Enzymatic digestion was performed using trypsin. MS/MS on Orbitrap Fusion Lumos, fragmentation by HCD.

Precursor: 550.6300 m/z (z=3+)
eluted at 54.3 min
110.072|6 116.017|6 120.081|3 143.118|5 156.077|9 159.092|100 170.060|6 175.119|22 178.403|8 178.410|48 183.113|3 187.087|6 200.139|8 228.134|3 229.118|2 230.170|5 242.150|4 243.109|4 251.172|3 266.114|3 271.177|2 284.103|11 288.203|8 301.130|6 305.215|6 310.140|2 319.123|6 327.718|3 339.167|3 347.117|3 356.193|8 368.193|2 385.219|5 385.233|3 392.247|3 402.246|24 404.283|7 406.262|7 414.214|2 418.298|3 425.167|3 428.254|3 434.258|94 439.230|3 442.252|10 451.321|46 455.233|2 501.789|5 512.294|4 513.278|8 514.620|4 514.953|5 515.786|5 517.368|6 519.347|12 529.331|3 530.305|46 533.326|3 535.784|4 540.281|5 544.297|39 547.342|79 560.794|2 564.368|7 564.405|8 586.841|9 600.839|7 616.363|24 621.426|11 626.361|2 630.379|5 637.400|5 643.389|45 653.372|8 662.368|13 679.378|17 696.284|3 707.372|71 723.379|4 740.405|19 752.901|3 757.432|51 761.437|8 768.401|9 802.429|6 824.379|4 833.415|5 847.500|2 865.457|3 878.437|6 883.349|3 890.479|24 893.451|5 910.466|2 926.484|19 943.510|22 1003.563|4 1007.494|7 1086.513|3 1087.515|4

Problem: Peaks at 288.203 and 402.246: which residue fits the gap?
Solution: That is a gap of 114.043, so it matches asparagine (N) (residue mass 114.043).

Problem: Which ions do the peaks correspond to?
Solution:
y1	175.119
y2	288.203
y3	402.246
y4	530.305
y5	643.389
y6	757.432
y7	943.510
b1	434.258
b2	547.342
b3	707.372
b4	893.451
b5	1007.494
y2-NH3	271.177
y3-NH3	385.219
y4-H2O	512.294
y4-NH3	513.278
y5-NH3	626.361
y6-NH3	740.405
y7-NH3	926.484
y8-NH3	1086.513
b2-H2O	529.331
a1	406.262
a2	519.347
a3	679.378
a4	865.457
internal-NL-CO	200.139
internal-NL	228.134
internal-LQ	242.150
internal-QN	243.109
internal-WN	301.130
internal-C[Carbamidomethyl]W-CO	319.123
internal-C[Carbamidomethyl]W	347.117
internal-NLQ	356.193
internal-WNL	414.214
immonium W	159.092
intact tag	305.215
y8-NH3 iso1	1087.515

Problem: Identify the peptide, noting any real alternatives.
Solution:
1) [TMTpro]-EIC[Carbamidomethyl]WNLQNIR (prob. 99%)